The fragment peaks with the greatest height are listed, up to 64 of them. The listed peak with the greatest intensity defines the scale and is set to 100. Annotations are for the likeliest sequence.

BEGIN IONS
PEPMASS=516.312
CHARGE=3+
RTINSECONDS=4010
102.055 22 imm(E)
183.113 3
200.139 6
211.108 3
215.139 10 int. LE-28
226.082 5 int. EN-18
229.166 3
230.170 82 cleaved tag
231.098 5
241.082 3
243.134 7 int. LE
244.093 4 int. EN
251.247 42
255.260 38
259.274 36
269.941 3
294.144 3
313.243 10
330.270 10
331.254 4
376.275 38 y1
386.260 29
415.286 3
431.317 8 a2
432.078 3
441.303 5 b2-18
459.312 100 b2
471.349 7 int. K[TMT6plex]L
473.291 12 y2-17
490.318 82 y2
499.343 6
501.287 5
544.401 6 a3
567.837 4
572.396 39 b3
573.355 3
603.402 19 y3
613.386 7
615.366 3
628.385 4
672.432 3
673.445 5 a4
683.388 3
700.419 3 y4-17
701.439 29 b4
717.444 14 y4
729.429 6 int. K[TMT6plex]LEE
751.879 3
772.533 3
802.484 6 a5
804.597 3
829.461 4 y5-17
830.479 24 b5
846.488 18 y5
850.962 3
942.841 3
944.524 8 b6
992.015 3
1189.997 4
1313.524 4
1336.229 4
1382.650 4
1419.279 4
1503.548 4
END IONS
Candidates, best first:
1. TK[TMT6plex]LEENLNK[TMT6plex] 0.99
Modifications: a TMT 6/10/11-plex tag on K2 and a TMT 6/10/11-plex tag on K9
Elemental formula: C62[13C]8H121N15[15N]2O21
Calculated mass: 1545.9132 Da
Taxon: Mytilus galloprovincialis
Measured neutral mass: 1545.914 Da
Order not shown by the fragments: T1-K2

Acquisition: Sample source (organism): Mytilus galloprovincialis. Conditions of this sample: run type: fraction series; material: gills; mixed conditions: control, solvent control (acetone) and TDCPP 10 µg/L at 7 and 28 days; extract: high pH reversed-phase peptide fraction; fraction: fraction 3. The digestion used trypsin. The spectra were recorded on LTQ Orbitrap Elite.